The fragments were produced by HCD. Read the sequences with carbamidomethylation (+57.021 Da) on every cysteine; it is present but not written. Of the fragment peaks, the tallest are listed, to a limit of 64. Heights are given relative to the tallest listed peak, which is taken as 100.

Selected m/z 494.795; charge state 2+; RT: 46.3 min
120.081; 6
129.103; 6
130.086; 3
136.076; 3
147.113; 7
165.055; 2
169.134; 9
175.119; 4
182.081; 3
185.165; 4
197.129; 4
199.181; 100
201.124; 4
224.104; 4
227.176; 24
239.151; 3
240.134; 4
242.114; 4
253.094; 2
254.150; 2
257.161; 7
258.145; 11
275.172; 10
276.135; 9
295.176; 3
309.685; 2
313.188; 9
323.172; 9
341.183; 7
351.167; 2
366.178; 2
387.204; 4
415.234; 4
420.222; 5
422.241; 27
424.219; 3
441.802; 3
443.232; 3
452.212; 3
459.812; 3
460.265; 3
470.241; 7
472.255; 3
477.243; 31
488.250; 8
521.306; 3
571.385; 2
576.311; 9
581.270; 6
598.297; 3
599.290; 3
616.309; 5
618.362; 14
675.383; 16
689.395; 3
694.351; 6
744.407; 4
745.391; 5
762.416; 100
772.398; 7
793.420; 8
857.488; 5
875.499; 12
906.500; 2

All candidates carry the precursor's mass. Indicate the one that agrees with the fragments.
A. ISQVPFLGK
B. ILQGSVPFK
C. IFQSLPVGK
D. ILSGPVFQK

D; ILSGPVFQK.

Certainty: high
Peak assignments: 120.081 -> immonium F | 129.103 -> y1-H2O | 130.086 -> y1-NH3 | 147.113 -> y1 | 169.134 -> internal-PV-CO | 197.129 -> internal-PV | 199.181 -> a2 | 201.124 -> internal-LS | 224.104 -> internal-SGP-H2O | 227.176 -> b2 | 242.114 -> internal-SGP | 254.150 -> internal-GPV | 257.161 -> y2-H2O | 258.145 -> y2-NH3 | 275.172 -> y2 | 276.135 -> internal-FQ | 309.685 -> y5²⁺ | 341.183 -> internal-SGPV | 422.241 -> y3 | 472.255 -> internal-PVFQ | 521.306 -> y4 | 618.362 -> y5 | 675.383 -> y6 | 744.407 -> y7-H2O | 745.391 -> y7-NH3 | 762.416 -> y7 | 857.488 -> y8-H2O | 875.499 -> y8